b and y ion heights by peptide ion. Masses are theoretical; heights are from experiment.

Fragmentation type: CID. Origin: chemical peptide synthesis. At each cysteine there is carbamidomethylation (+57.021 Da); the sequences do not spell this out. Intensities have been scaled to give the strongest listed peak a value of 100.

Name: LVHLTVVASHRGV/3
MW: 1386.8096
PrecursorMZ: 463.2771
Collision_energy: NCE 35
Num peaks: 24
166.108 3 y3++
213.160 8 b2
234.638 8 y4++
278.154 10 y5++
313.672 20 y6++
331.209 5 y3
332.213 5 b6++
350.219 18 b3
363.206 15 y7++
412.741 8 y8++
417.266 3 b8++
468.268 8 y4
519.806 30 y10++
529.311 3 b10++
555.300 28 y5
564.350 3 b5
588.336 100 y11++
626.337 30 y6
635.873 5 b12++
637.870 8 y12++
663.419 12 b6
725.405 5 y7
762.487 8 b7
925.521 5 y9

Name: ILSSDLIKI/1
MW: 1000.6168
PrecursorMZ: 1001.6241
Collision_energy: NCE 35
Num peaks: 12
314.207 2 b3
373.281 4 y3
401.239 2 b4
486.365 6 y4
516.266 47 b5
601.392 18 y5
629.350 100 b6
688.424 8 y6
742.435 57 b7
775.456 14 y7
870.529 10 b8
888.540 23 y8

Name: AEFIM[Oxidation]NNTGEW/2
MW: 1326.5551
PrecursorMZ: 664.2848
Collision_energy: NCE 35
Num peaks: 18
201.087 3 b2
205.097 33 y1
334.140 6 y2
348.155 19 b3
391.161 9 y3
461.239 25 b4
492.209 25 y4
606.252 19 y5
608.275 50 b5
720.295 51 y6
722.318 14 b6
836.361 17 b7
867.330 45 y7
937.408 18 b8
980.414 14 y8
994.430 17 b9
1123.472 100 b10
1127.483 4 y9

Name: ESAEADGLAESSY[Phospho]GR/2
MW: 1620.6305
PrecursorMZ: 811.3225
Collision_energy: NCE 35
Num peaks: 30
288.119 2 b3
417.162 12 b4
425.161 12 y7++
475.170 17 y3
488.199 4 b5
510.213 5 y9++
562.202 39 y4
567.727 9 y10++
603.226 11 b6
649.234 69 y5
660.247 5 b7
667.767 13 y12++
703.285 19 y13++
746.801 95 y14++
773.331 42 b8
778.277 32 y6
844.368 31 b9
849.314 100 y7
962.398 15 y8
973.411 28 b10
1019.419 49 y9
1060.443 45 b11
1134.446 44 y10
1147.475 6 b12
1205.483 34 y11
1334.526 4 y12
1390.505 1 b13
1405.563 1 y13
1447.526 4 b14
1492.595 4 y14

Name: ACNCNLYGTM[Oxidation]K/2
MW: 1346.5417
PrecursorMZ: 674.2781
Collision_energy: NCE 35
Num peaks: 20
232.075 18 b2
294.148 9 y2
346.118 4 b3
395.196 13 y3
452.217 99 y4
501.723 4 y8++
506.149 14 b4
558.744 26 y9++
615.281 94 y5
620.192 15 b5
638.760 28 y10++
728.365 25 y6
733.276 37 b6
842.408 35 y7
896.339 40 b7
953.360 5 b8
1002.438 33 y8
1054.408 5 b9
1116.481 100 y9
1201.443 8 b10

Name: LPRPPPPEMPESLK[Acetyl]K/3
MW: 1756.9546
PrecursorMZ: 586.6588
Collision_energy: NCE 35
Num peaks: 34
281.179 7 b5++
317.218 3 y2
323.692 1 y5++
329.705 12 b6++
367.245 3 b3
372.219 81 y6++
378.232 4 b7++
430.302 3 y3
437.739 26 y7++
442.753 35 b8++
464.298 4 b4
502.260 1 y8++
508.273 90 b9++
517.334 10 y4
550.786 5 y9++
556.800 8 b10++
561.351 5 b5
599.313 6 y10++
621.321 5 b11++
646.377 7 y5
647.839 2 y11++
658.404 2 b6
664.837 3 b12++
696.366 3 y12++
721.379 3 b13++
743.430 100 y6
774.416 7 y13++
806.432 15 b14++
822.943 10 y14++
874.470 14 y7
884.499 28 b8
1003.513 4 y8
1015.539 30 b9
1100.566 10 y9

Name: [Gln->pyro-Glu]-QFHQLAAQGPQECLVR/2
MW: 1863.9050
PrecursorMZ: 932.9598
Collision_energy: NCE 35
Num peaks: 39
274.187 1 y2
387.271 2 y3
396.167 25 b3
482.735 4 b9++
524.225 52 b4
531.262 1 b10++
543.772 2 y9++
547.302 10 y4
579.290 2 y10++
595.291 2 b11++
614.809 1 y11++
637.309 49 b5
659.812 2 b12++
671.351 2 y12++
676.345 7 y5
708.346 63 b6
735.380 4 y13++
739.828 18 b13++
779.383 35 b7
796.370 11 b14++
803.910 15 y14++
804.403 11 y6
845.904 3 b15++
877.444 3 y15++
901.456 42 y7
907.442 46 b8
958.477 100 y8
964.464 14 b9
1061.516 2 b10
1086.536 40 y9
1157.573 66 y10
1189.575 5 b11
1228.610 61 y11
1318.617 6 b12
1341.694 31 y12
1469.753 8 y13
1478.648 2 b13
1591.732 2 b14
1690.801 10 b15

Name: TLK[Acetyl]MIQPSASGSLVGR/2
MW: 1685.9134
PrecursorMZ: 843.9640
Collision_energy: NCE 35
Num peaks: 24
331.209 2 y3
385.245 11 b3
444.293 2 y4
516.285 12 b4
588.346 4 y6
629.369 22 b5
675.378 7 y7
728.397 2 b14++
736.898 25 y14++
746.416 3 y8
757.428 29 b6
833.448 2 y9
854.480 1 b7
930.500 100 y10
941.512 1 b8
1012.550 4 b9
1058.559 46 y11
1099.582 3 b10
1171.643 17 y12
1243.635 1 b12
1302.683 16 y13
1356.719 2 b13
1455.788 8 b14
1512.809 1 b15

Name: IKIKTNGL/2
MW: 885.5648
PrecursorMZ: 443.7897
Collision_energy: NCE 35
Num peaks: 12
189.123 1 y2
242.186 22 b2
355.270 6 b3
378.242 4 b7++
387.248 30 y7++
404.214 3 y4
483.365 3 b4
532.309 14 y5
645.393 100 y6
698.456 2 b6
755.477 3 b7
773.488 6 y7

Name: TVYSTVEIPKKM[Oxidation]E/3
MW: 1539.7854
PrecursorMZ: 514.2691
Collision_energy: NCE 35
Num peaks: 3
201.123 4 b2
589.310 3 y10++
670.842 100 y11++

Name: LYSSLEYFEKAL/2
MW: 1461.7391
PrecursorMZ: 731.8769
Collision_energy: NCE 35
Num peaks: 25
277.155 8 b2
331.234 12 y3
364.187 4 b3
385.708 3 y6++
451.219 2 b4
460.277 10 y4
550.287 2 y9++
564.303 10 b5
593.803 3 y10++
607.345 17 y5
630.811 35 b10++
666.330 100 b11++
675.335 17 y11++
693.345 21 b6
770.408 24 y6
856.409 16 b7
899.451 30 y7
1003.477 11 b8
1012.535 7 y8
1099.567 9 y9
1132.520 30 b9
1186.599 39 y10
1260.615 33 b10
1331.652 19 b11
1349.662 2 y11

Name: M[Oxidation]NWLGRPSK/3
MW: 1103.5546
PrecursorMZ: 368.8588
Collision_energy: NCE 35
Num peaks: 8
262.086 7 b2
272.664 40 y5++
329.206 100 y6++
331.198 7 y3
422.245 37 y7++
448.165 10 b3
479.267 33 y8++
544.320 7 y5